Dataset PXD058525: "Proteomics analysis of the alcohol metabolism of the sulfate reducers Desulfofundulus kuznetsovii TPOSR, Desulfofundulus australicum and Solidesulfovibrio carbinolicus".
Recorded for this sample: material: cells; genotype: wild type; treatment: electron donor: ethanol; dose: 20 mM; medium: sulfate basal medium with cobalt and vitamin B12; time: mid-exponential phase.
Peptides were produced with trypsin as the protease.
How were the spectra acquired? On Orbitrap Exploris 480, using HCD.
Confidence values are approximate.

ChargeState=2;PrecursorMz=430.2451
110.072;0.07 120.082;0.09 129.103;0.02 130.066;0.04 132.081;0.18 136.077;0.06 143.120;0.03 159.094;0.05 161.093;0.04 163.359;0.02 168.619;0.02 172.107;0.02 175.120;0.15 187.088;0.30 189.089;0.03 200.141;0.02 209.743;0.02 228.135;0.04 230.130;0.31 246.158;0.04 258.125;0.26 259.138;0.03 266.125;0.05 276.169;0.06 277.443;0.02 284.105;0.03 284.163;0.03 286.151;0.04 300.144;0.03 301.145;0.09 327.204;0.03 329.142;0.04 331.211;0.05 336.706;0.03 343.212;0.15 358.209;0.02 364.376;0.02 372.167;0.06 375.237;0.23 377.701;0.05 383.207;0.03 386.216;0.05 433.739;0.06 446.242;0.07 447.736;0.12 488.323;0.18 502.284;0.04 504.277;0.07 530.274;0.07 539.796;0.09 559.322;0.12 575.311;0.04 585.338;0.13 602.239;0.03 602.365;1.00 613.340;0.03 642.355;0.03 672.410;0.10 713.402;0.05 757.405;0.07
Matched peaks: 175.12 is y(1) +R, 276.17 is y(2) +T, 375.24 is y(3) +V, 488.32 is y(4) +I, 602.37 is y(5) +N, 258.13 is b(2) +AW, 372.17 is b(3) +N, 358.21 is y(3)-NH3, 585.34 is y(5)-NH3, 386.22 is y(6)-NH3++, 230.13 is a(2), 200.14 is internal-NI-CO, 228.14 is internal-NI, 327.20 is internal-NIV, 159.09 is imm. W
Putative IDs: {"AWNIVTR": "high"}
Theoretical neutral mass: 858.4712 Da
Precursor error: +5.2 ppm
Bond coverage: 5 of 6
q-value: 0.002
Protein match: Alpha-1,4 glucan phosphorylase (C3Y92_18205, A0A4P6HP61)
Residues: 350-356
Residues whose order the peaks leave open: A1-W2
Looks chimeric with: REPFVAGHLAAIDPAR [z=4] - 246.16 is y(2), 286.15 is b(2), 343.21 is y(3), 383.21 is b(3), 530.27 is b(4), 713.40 is y(7), 757.41 is b(7)